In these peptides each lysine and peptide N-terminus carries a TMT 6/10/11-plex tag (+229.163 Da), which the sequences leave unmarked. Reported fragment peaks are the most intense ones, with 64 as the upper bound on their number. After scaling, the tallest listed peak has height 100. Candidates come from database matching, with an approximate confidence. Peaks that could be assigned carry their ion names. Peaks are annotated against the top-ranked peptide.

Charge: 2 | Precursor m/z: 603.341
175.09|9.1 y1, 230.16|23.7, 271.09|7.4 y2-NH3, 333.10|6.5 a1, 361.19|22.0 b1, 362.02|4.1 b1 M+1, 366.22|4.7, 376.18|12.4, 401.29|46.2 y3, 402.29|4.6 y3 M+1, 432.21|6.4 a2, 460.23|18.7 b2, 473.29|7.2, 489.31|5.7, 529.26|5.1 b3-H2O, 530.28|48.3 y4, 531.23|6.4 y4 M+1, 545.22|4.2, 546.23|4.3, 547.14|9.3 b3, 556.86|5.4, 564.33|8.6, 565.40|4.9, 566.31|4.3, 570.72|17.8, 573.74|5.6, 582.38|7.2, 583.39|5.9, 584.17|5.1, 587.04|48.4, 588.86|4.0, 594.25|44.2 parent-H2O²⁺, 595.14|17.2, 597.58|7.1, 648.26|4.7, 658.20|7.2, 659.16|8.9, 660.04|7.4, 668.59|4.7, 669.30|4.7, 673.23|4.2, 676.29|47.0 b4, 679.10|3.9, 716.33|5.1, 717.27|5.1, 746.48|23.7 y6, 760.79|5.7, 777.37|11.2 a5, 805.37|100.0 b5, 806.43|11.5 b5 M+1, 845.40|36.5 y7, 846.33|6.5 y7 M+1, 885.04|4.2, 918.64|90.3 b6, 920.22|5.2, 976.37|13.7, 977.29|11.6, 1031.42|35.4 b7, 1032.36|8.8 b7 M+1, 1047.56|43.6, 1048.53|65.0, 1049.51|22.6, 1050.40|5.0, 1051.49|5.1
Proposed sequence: MVSEELIR
How sure: 0.99
Modifications: only the fixed ones; Chemical formula: C49[13C]4H93N12[15N]O16S; Intensity explained: 58%; Bonds covered: 7 of 7; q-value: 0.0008; Protein: Serine/threonine-protein kinase mTOR (MTOR, P42345); Position in protein: 2011-2018; Peptide ends: one end was not made by the enzyme

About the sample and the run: Sampled organism(s): Homo sapiens. Biotin-labelled nuclear lysates enriched on streptavidin beads, on-bead LysC/trypsin digestion, TMT labelling, pooling, basic reversed-phase fractionation into 24 fractions; nanoLC on Accucore C18, Orbitrap Fusion with SPS-MS3 TMT quantification. Sample conditions: material: nuclear lysate; extract: streptavidin enrichment of biotin-tagged chromatin proteins. Cleaved with trypsin. Precursors were fragmented using CID; instrument: LTQ Orbitrap. Fragment masses are of low resolution, good to about 0.5 m/z.